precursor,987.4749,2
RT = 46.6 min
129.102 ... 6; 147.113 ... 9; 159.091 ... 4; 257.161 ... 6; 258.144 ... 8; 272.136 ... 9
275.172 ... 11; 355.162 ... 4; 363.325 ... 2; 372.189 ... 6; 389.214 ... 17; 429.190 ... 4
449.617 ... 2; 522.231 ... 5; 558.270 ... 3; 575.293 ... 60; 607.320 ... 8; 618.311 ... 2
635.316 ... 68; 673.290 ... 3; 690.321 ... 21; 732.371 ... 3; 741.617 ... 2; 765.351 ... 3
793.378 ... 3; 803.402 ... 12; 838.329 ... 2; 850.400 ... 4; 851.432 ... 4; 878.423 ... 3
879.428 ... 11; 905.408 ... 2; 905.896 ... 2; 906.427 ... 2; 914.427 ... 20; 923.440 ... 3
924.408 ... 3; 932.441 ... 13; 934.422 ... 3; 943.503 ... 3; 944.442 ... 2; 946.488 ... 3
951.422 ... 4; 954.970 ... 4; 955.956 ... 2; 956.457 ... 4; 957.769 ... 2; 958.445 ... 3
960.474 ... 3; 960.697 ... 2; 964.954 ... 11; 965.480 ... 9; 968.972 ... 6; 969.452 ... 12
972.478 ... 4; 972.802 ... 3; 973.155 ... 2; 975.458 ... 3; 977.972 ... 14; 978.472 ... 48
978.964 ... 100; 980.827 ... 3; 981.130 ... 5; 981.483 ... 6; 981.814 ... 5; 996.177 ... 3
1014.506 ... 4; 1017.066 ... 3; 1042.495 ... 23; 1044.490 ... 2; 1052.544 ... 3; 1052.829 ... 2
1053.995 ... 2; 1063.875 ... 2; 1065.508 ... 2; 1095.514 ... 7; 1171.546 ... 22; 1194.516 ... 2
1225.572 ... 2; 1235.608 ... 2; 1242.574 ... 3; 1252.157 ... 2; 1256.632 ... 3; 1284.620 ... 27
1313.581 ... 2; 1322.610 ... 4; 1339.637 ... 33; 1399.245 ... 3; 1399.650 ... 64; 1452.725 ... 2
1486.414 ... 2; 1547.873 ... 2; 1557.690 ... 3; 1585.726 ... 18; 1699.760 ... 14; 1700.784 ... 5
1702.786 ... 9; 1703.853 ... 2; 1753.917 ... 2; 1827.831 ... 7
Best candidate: RDYSLPFYEIDWNQK
Confidence: very strong, 99%
Precursor error: +1.7 ppm | Intensity explained: 78% | Bond coverage: 12 of 14 | Residues the ladder does not order: R1-D2, Y3-S4
Fragment ions:
y1-H2O: 129.10
y1: 147.11
imm(W): 159.09
y2-H2O: 257.16
y2-NH3: 258.14
b2: 272.14
y2: 275.17
y3-NH3: 372.19
y3: 389.21
internal WNQ: 429.19
b4: 522.23
y4-NH3: 558.27
y4: 575.29
a5: 607.32
b5: 635.32
y5-NH3: 673.29
y5: 690.32
b6: 732.37
b12(2+): 793.38
y6: 803.40
b13(2+): 850.40
b7: 879.43
b14-H2O(2+): 905.41
b14-NH3(2+): 905.90
b14(2+): 914.43
y7: 932.44
precursor-H2O(2+): 978.47
precursor-NH3(2+): 978.96
a8: 1014.51
b8: 1042.50
y8: 1095.51
b9: 1171.55
y9-NH3: 1225.57
y9: 1242.57
a10: 1256.63
b10: 1284.62
y10-NH3: 1322.61
y10: 1339.64
b11: 1399.65
y11: 1452.73
b12: 1585.73
b13: 1699.76
y13: 1702.79
b14: 1827.83

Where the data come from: Experimental condition: run type: standard. MS2 fragmentation method: HCD. The sample consists of synthetic peptides.